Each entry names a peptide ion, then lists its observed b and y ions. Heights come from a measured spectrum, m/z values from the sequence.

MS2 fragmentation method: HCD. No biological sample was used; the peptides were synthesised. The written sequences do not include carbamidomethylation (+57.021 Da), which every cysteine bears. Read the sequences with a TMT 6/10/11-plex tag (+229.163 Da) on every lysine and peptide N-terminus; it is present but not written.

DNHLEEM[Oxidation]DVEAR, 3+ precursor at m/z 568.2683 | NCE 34
175.1190 Th / 9 = y(1)
246.1561 Th / 39 = y(2)
298.6531 Th / 100 = b(3)(2+)
345.1971 Th / 15 = b(1)
355.1952 Th / 36 = b(4)(2+)
368.6683 Th / 1 = y(6)(2+)
375.1987 Th / 11 = y(3)
419.7165 Th / 52 = b(5)(2+)
459.2401 Th / 30 = b(2)
474.2671 Th / 21 = y(4)
484.2378 Th / 27 = b(6)(2+)
554.2530 Th / 3 = y(9)(2+)
557.7554 Th / 7 = b(7)(2+)
589.2940 Th / 18 = y(5)
596.2990 Th / 78 = b(3)
615.2689 Th / 19 = b(8)(2+)
622.7824 Th / 1 = y(10)(2+)
664.8032 Th / 3 = b(9)(2+)
679.8039 Th / 2 = y(11)(2+)
709.3831 Th / 6 = b(4)
729.3245 Th / 3 = b(10)(2+)
736.3294 Th / 8 = y(6)
838.4257 Th / 3 = b(5)
865.3720 Th / 11 = y(7)
967.4683 Th / 1 = b(6)
994.4146 Th / 14 = y(8)
1107.4987 Th / 2 = y(9)

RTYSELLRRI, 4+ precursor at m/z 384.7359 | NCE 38
132.1019 Th / 2 = y(1)
193.6393 Th / 15 = b(1)(2+)
222.6557 Th / 5 = y(3)(2+)
244.1631 Th / 8 = b(2)(2+)
279.1977 Th / 37 = y(4)(2+)
288.2030 Th / 15 = y(2)
296.1871 Th / 3 = y(7)(3+)
325.6948 Th / 9 = b(3)(2+)
335.7398 Th / 30 = y(5)(2+)
369.2108 Th / 33 = b(4)(2+)
386.2713 Th / 3 = b(1)
400.2610 Th / 9 = y(6)(2+)
416.9136 Th / 10 = b(8)(3+)
433.7321 Th / 100 = b(5)(2+)
443.7771 Th / 57 = y(7)(2+)
468.9473 Th / 2 = b(9)(3+)
490.2741 Th / 19 = b(6)(2+)
525.3087 Th / 19 = y(8)(2+)
546.8162 Th / 3 = b(7)(2+)
557.3882 Th / 1 = y(4)
575.8326 Th / 12 = y(9)(2+)
624.8668 Th / 3 = b(8)(2+)
650.3823 Th / 1 = b(3)
737.4144 Th / 1 = b(4)
866.4570 Th / 5 = b(5)

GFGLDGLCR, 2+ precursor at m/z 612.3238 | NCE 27
175.1190 Th / 16 = y(1)
287.1917 Th / 6 = b(1)
335.1496 Th / 2 = y(2)
434.2601 Th / 6 = b(2)
491.2816 Th / 4 = b(3)
505.2551 Th / 100 = y(4)
604.3656 Th / 4 = b(4)
620.2820 Th / 2 = y(5)
719.3926 Th / 83 = b(5)
776.4140 Th / 10 = b(6)
790.3876 Th / 5 = y(7)
889.4981 Th / 13 = b(7)
937.4560 Th / 3 = y(8)
1049.5287 Th / 6 = b(8)

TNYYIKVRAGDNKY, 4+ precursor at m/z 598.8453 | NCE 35
182.0812 Th / 9 = y(1)
331.2179 Th / 8 = b(1)
445.2608 Th / 24 = b(2)
499.6378 Th / 12 = b(8)(3+)
539.3391 Th / 11 = y(2)
541.3312 Th / 5 = y(10)(3+)
542.3240 Th / 4 = b(10)(3+)
576.3221 Th / 4 = y(8)(2+)
580.6663 Th / 100 = b(11)(3+)
595.6856 Th / 5 = y(11)(3+)
608.3242 Th / 38 = b(3)
618.6807 Th / 6 = b(12)(3+)
621.3683 Th / 36 = b(6)(2+)
650.0400 Th / 4 = y(12)(3+)
653.3820 Th / 50 = y(3)
670.9026 Th / 10 = b(7)(2+)
688.0544 Th / 16 = y(13)(3+)
754.9511 Th / 7 = y(9)(2+)
768.4089 Th / 4 = y(4)
771.3875 Th / 17 = b(4)
811.4932 Th / 4 = y(10)(2+)
825.4304 Th / 9 = y(5)
870.4958 Th / 10 = b(11)(2+)
893.0248 Th / 4 = y(11)(2+)
896.4675 Th / 13 = y(6)

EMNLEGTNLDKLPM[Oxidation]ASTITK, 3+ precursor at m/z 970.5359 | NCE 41
359.2128 Th / 95 = b(1)
376.2757 Th / 91 = y(1)
477.3234 Th / 94 = y(2)
490.2533 Th / 47 = b(2)
590.4075 Th / 38 = y(3)
604.2962 Th / 100 = b(3)
691.4551 Th / 32 = y(4)
717.3802 Th / 44 = b(4)
778.4872 Th / 23 = y(5)
846.4229 Th / 50 = b(5)
849.5243 Th / 30 = y(6)
852.4556 Th / 43 = b(11)(2+)
903.4443 Th / 16 = b(6)
908.9976 Th / 11 = b(12)(2+)
1004.4920 Th / 12 = b(7)
1118.5349 Th / 17 = b(8)
1231.6190 Th / 8 = b(9)
1346.6460 Th / 34 = b(10)

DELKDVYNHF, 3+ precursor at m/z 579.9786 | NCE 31
166.0863 Th / 1 = y(1)
303.1452 Th / 10 = y(2)
345.1971 Th / 2 = b(1)
417.1881 Th / 2 = y(3)
472.7945 Th / 2 = b(4)(2+)
474.2397 Th / 2 = b(2)
530.3080 Th / 33 = b(5)(2+)
579.8422 Th / 30 = b(6)(2+)
661.3738 Th / 29 = b(7)(2+)
679.3198 Th / 2 = y(5)
718.3953 Th / 100 = b(8)(2+)
786.9247 Th / 2 = b(9)(2+)

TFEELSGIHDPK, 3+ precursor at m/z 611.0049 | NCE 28
363.2108 Th / 47 = y(4)(2+)
376.2757 Th / 13 = y(1)
419.7528 Th / 4 = y(5)(2+)
448.2636 Th / 6 = y(6)(2+)
473.3285 Th / 100 = y(2)
491.7796 Th / 7 = y(7)(2+)
548.3217 Th / 6 = y(8)(2+)
588.3555 Th / 26 = y(3)
607.3289 Th / 5 = b(3)
622.3297 Th / 37 = b(9)(2+)
679.8431 Th / 66 = b(10)(2+)
725.4144 Th / 13 = y(4)
736.3715 Th / 13 = b(4)
849.4556 Th / 7 = b(5)
936.4876 Th / 5 = b(6)
993.5090 Th / 23 = b(7)
1106.5931 Th / 23 = b(8)